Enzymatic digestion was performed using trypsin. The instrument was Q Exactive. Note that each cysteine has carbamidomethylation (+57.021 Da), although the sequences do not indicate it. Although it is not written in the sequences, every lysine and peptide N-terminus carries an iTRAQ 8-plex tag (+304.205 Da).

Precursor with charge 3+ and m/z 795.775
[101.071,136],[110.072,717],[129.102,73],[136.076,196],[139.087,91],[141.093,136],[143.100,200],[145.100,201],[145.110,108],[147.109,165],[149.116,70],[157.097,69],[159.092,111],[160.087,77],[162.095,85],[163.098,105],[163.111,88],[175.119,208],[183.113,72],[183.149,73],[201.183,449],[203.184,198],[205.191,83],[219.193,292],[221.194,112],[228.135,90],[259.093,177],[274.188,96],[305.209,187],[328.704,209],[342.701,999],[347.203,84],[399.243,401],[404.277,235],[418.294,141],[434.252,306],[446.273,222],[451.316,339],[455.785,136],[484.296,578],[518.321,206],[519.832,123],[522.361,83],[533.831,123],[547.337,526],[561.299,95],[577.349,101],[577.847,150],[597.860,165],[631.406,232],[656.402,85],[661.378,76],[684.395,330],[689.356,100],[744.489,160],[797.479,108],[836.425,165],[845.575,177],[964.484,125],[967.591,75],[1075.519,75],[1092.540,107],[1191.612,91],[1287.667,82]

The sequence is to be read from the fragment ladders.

The precursor ion at m/z 795.775 carries charge 3+, so its neutral mass is 2384.303 Da.

y series, read from the C-terminus, beginning at water plus a proton (19.018):
y1 175.119: +156.101 = R
y3 347.203: +172.084 = a gap that could be A + T
y4 446.273: +99.070 = V
y5 561.299: +115.026 = D
y6 689.356: +128.057 = Q
y7 836.425: +147.069 = F
y8 964.484: +128.059 = Q
y9 1092.540: +128.056 = Q
y10 1191.612: +99.072 = V
The gap from the last y ion to the whole peptide (MH+) is 1193.70, which corresponds to a gap (residues unknown)

In the b series, reading runs from the N-terminus and begins at a proton (1.007):
b1 434.252: +433.245 = E with the terminal +304.21
b2 547.337: +113.085 = L/I
b3 684.395: +137.058 = H
b4 797.479: +113.084 = L/I
b6 967.591: +170.112 = a gap that could be A + V, or G + L/I

Given the precursor mass, the b ion at 967.591 and the y ion at 1191.612 break bonds that are 227.11 apart: a gap that could be L/I + N, or Q + V

The steps fix ELHL<gap 170.112><gap 227.11>VQQFQDV<gap 172.084>R, where a mass stands for residues that they leave open. I and L are not distinguished.

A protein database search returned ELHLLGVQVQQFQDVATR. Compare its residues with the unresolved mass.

LG accounts for the 170.112 gap (calc. 170.106).
VQ accounts for the 227.11 gap (calc. 227.127).
AT accounts for the 172.084 gap (calc. 172.085).
Total: 2384.312 Da calculated, 2384.303 Da from the precursor.

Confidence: 99%
Ions assigned: 101.071 [Imm-Q], 110.072 [Imm-H], 129.102 [internal-GV-CO], 157.097 [internal-GV], 175.119 [y1], 228.135 [internal-VQ], 342.701 [b3 2+], 347.203 [y3], 399.243 [b4 2+], 434.252 [b1], 446.273 [y4], 455.785 [b5 2+], 484.296 [b6 2+], 533.831 [b7 2+], 547.337 [b2], 561.299 [y5], 597.860 [b8 2+], 656.402 [a3], 684.395 [b3], 689.356 [y6], 797.479 [b4], 836.425 [y7], 964.484 [y8], 967.591 [b6], 1075.519 [y9-NH3], 1092.540 [y9], 1191.612 [y10]